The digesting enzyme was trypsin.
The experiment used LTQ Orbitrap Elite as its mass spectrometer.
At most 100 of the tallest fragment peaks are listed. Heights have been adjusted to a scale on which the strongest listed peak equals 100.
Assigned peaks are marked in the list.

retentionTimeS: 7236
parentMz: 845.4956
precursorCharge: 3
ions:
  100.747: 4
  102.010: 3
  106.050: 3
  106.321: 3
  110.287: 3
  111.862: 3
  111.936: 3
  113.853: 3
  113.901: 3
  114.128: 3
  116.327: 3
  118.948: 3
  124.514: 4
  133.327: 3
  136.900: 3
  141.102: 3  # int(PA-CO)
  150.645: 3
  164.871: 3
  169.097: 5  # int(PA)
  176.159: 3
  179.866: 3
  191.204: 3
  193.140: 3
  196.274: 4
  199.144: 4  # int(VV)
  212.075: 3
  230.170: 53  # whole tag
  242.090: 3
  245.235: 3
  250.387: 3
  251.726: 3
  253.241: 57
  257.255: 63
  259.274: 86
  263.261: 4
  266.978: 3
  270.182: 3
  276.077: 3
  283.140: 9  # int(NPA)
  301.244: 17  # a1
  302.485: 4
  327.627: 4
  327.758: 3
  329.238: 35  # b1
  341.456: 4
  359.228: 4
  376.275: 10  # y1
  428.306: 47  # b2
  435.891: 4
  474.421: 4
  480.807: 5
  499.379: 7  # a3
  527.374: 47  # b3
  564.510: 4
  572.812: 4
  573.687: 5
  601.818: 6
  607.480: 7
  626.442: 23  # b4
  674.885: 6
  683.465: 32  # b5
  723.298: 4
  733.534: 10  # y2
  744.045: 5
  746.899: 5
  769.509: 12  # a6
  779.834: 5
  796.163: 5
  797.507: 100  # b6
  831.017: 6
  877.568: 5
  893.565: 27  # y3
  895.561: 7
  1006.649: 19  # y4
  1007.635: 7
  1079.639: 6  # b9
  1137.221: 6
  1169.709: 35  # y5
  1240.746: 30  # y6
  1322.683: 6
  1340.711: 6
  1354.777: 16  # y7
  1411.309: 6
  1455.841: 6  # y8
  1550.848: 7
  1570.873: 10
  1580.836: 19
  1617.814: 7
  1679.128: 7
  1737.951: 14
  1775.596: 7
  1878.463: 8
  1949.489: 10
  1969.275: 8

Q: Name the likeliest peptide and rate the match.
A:
1) (+229.16)-VVVVGNPANTNAYIC(+57.02)K(+229.16)K(+229.16), probability 99%